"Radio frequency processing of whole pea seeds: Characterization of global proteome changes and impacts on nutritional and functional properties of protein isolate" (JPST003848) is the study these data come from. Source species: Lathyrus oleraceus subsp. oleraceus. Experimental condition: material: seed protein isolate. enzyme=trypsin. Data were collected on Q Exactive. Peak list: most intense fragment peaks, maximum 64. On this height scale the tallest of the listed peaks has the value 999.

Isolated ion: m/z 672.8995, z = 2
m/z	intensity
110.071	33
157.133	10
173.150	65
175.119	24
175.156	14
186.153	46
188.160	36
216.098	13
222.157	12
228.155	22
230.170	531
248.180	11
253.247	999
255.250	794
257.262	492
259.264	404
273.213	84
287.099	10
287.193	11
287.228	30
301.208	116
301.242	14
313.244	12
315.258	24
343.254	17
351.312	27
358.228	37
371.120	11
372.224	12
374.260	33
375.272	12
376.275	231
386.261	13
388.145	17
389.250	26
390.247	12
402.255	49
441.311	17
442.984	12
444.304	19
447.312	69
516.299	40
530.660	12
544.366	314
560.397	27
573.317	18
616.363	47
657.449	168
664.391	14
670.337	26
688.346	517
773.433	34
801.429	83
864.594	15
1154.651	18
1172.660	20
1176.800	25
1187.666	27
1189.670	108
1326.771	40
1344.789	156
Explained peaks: 376.275 = y1; 447.312 = y2; 544.366 = y3; 657.449 = y4; 301.208 = b1; 402.255 = b2; 516.299 = b3; 573.317 = b4; 688.346 = b5; 801.429 = b6; 670.337 = b5-H2O; 273.213 = a1; 374.260 = a2; 773.433 = a6; 664.391 = precursor-NH3^2+; 1344.789 = precursor; 287.099 = internal-NGD; 388.145 = internal-TNGD; 230.170 = whole tag
Putative peptide: (tmt)-ATNGDLPAK(tmt) (secure, 99%)
Modifications: a TMT 6/10/11-plex tag on the N-terminus and a TMT 6/10/11-plex tag on K9; Chemical formula: C53[13C]8H103N13[15N]2O18; Monoisotopic mass: 1343.7815 Da; Mass error: +2.2 ppm; Matched intensity: 41%; Bonds covered: 8 of 8; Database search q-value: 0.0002; Taxon: Pisum sativum